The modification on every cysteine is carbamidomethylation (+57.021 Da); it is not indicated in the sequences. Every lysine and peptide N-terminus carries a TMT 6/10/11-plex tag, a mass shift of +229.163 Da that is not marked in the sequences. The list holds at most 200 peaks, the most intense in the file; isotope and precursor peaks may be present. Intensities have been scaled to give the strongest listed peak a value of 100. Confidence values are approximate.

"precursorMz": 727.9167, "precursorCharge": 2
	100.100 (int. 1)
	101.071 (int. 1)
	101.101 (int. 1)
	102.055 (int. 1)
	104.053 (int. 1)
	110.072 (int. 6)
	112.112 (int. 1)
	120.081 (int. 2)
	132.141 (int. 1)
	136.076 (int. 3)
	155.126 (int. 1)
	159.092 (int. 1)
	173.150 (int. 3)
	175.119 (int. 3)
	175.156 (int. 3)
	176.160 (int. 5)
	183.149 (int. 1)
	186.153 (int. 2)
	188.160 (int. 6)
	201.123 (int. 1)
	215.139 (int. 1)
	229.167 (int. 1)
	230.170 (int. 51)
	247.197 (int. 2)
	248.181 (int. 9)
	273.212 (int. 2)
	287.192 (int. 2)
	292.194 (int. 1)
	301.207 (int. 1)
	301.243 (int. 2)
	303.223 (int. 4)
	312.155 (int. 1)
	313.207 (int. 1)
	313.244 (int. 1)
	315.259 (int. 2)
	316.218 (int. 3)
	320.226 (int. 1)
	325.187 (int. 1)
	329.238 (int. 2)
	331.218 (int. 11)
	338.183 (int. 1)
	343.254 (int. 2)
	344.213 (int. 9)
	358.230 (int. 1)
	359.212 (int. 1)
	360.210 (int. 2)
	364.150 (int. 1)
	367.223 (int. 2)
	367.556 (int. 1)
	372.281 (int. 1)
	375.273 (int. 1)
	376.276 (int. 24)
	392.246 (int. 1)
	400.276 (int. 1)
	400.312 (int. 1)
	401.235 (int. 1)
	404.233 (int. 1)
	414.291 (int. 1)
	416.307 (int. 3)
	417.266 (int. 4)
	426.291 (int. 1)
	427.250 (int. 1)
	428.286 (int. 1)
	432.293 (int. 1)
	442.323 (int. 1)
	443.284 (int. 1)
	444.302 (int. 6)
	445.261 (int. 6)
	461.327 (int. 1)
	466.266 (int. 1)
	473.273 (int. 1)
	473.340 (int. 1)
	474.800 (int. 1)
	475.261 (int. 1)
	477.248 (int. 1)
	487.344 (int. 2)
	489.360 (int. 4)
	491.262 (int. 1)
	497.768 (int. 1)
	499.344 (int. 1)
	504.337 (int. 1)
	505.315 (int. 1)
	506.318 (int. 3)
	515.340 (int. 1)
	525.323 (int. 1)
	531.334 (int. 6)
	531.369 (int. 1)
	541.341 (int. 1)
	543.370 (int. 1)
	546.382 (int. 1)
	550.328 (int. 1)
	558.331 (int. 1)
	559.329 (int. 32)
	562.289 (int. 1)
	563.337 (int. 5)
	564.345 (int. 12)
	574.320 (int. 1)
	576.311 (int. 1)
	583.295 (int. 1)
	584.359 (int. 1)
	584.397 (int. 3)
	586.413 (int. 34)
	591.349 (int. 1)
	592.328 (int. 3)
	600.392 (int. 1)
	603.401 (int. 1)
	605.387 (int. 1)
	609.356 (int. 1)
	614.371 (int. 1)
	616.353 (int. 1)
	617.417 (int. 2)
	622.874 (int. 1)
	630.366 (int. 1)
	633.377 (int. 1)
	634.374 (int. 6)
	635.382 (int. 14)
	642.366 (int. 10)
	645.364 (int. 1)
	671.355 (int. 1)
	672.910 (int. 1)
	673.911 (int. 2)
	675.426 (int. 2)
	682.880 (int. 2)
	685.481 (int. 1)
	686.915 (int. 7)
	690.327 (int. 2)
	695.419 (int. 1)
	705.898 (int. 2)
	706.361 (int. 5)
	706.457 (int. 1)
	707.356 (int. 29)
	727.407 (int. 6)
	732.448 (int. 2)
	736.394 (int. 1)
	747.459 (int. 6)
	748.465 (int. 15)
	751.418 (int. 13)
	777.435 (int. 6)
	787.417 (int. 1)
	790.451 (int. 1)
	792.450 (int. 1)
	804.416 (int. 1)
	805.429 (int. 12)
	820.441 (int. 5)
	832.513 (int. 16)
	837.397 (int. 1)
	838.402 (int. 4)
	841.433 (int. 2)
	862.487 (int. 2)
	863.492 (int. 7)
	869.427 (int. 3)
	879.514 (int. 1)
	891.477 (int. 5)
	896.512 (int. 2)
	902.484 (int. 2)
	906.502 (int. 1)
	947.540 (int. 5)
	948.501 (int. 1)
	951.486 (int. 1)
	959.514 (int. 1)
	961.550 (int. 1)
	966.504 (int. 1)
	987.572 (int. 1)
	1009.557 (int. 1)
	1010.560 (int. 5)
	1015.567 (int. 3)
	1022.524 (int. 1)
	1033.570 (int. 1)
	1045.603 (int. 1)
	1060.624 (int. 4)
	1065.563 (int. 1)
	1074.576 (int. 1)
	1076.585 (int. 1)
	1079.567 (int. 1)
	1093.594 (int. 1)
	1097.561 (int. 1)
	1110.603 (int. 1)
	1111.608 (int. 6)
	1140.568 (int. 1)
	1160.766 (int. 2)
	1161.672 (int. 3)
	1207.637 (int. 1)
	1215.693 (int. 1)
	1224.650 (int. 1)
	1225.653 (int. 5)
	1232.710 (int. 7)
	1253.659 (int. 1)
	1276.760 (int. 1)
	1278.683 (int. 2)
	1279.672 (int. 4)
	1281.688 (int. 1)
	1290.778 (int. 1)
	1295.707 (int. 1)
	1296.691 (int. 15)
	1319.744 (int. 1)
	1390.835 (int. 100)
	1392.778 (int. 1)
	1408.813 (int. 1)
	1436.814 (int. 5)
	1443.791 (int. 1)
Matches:
1. TLDM(ox)YPIK (very high, 99%)
Formula: C61[13C]8H113N11[15N]2O18S | Explained intensity: 34% | Bonds covered: 7 of 7 | Neutral mass: 1453.819 Da | Order not shown by the fragments: none
Explained peaks: 376.276 y1+, 489.360 y2+, 586.413 y3+, 896.512 y5+, 331.218 b1+, 444.302 b2+, 559.329 b3+, 706.361 b4+, 869.427 b5+, 1079.567 b7+, 732.448 y4-NH3+, 832.513 y5-CH4SO+, 947.540 y6-CH4SO+, 1060.624 y7-CH4SO+, 426.291 b2-H2O+, 642.366 b4-CH4SO+, 805.429 b5-CH4SO+, 902.484 b6-CH4SO+, 1015.567 b7-CH4SO+, 303.223 a1+, 416.307 a2+, 531.334 a3+, 841.433 a5+, 104.053 imm M, 136.076 imm Y, 230.170 tag ion

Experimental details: This one is from Staphylococcus aureus. Two-dimensional thermal proteome profiling (temperature and ticagrelor concentration) was used to find proteins whose stability or abundance changes when Staphylococcus aureus lysate or live cells are exposed to the antiplatelet drug ticagrelor. This was part of a study of drug combinations in Gram-positive bacteria, where ticagrelor synergised with cationic antibiotics. Conditions of this sample: tmt mix: ticagrelor doses and temperatures (2D thermal proteome profiling). The digestion used trypsin. The data come from Q Exactive.